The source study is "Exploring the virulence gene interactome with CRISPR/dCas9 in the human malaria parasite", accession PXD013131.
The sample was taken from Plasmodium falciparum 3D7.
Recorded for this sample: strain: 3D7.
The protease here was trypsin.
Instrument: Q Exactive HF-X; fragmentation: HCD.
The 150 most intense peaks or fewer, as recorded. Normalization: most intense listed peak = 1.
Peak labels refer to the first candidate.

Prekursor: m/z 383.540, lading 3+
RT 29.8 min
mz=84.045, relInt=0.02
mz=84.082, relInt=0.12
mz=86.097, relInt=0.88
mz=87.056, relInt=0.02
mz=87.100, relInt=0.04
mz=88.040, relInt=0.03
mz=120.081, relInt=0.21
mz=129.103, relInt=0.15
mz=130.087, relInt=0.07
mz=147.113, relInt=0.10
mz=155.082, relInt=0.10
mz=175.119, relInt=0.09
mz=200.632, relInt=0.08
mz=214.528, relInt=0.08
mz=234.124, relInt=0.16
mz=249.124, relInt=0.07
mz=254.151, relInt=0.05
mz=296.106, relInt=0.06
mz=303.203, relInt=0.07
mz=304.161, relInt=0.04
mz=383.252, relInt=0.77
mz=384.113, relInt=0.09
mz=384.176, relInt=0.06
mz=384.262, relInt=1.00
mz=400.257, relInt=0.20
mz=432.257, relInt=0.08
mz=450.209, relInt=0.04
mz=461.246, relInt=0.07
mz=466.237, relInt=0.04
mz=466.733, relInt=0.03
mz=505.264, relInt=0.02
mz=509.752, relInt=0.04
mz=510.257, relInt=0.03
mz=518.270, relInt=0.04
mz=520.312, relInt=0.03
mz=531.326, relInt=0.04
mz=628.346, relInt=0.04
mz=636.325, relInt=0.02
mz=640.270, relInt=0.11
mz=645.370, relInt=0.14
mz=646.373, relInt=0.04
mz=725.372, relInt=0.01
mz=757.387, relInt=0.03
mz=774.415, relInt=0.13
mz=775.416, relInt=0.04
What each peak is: imm(E-H2O) at 84.045, imm(K-NH3) at 84.082, imm(L/I) at 86.097, imm(N) at 87.056, imm(L/I) isotope at 87.100, imm(F) at 120.081, y(1) at 175.119, y(2) at 304.161, y(3) at 432.257, y(7)^2+ at 461.246, y(8)-NH3^2+ at 509.752, y(8)-NH3^2+ isotope at 510.257, y(8)^2+ at 518.270, y(4) at 531.326, y(5)-NH3 at 628.346, y(5) at 645.370, y(5) isotope at 646.373, y(6)-NH3 at 757.387, y(6) at 774.415, y(6) isotope at 775.416
Likeliest peptide: INFENVKER
How sure: 99%
Molecular formula: C50H81N15O16
Calculated mass: 1147.5986 Da
Explained intensity: 38%
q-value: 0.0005
Protein: Uncharacterized protein (PF3D7_0822900, Q8IB63)
Position in protein: 801-809
Organism: Plasmodium falciparum
Stretches of unproven order: none